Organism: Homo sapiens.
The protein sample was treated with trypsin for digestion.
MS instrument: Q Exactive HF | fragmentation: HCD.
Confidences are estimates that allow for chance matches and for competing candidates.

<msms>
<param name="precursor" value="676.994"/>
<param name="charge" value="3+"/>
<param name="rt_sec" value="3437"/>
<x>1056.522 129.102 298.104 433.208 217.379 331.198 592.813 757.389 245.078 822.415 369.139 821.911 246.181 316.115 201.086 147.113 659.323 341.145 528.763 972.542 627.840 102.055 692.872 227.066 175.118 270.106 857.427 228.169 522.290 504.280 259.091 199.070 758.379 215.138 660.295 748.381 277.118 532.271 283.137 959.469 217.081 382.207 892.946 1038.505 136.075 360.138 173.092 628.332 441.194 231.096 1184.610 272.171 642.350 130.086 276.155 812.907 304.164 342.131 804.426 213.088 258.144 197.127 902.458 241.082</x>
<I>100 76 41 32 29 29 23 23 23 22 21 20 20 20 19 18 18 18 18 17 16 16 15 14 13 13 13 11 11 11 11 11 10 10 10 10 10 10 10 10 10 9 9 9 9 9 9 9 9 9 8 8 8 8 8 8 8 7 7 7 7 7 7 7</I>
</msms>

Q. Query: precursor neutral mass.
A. By the relation M = (m/z − 1.00728) × 3, M is 2027.960 Da.

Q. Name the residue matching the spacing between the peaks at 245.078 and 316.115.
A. The distance between the peaks is 71.037, which fits the residue mass of alanine (A), 71.037.

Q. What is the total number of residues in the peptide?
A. It has 19 residues.

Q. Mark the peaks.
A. 147.113 (y_1 +K); 276.155 (y_2 +E); 902.458 (y_8); 959.469 (y_9 +G); 1056.522 (y_10 +P); 528.763 (y_10²⁺); 1184.610 (y_11 +K); 592.813 (y_11²⁺); 642.350 (y_12²⁺ +V); 692.872 (y_13²⁺ +T); 757.389 (y_14²⁺ +E); 821.911 (y_15²⁺ +E); 857.427 (y_16²⁺ +A); 892.946 (y_17²⁺ +A); 245.078 (b_2 +ED); 316.115 (b_3 +A); 129.102 (y_1-H2O); 130.086 (y_1-NH3); 258.144 (y_2-H2O); 659.323 (y_6-NH3); 1038.505 (y_10-H2O); 748.381 (y_14-H2O²⁺); 812.907 (y_15-H2O²⁺); 227.066 (b_2-H2O); 298.104 (b_3-H2O); 369.139 (b_4-H2O); 102.055 (a_1); 217.081 (a_2); 173.092 (internal AE-CO); 197.127 (internal TL-H2O); 201.086 (internal AE); 213.088 (internal ET-H2O); 215.138 (internal TL); 228.169 (internal VK); 231.096 (internal ET); 241.082 (internal EE-H2O); 259.091 (internal EE); 342.131 (internal EET-H2O); 360.138 (internal EET); 822.415 (y_15²⁺+i)

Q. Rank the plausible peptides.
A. EDAAEETVKPGPEEGTLEK
Confidence: 99%

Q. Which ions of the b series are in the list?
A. b2 and b3.

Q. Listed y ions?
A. y1, y2, y8, y9, y10, y11, y12, y13, y14, y15, y16 and y17.

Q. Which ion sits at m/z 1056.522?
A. Identity of m/z 1056.522: y_10 - the last 10 residues (PGPEEGTLEK), charge 1+.

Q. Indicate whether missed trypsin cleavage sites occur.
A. Missed cleavages: none.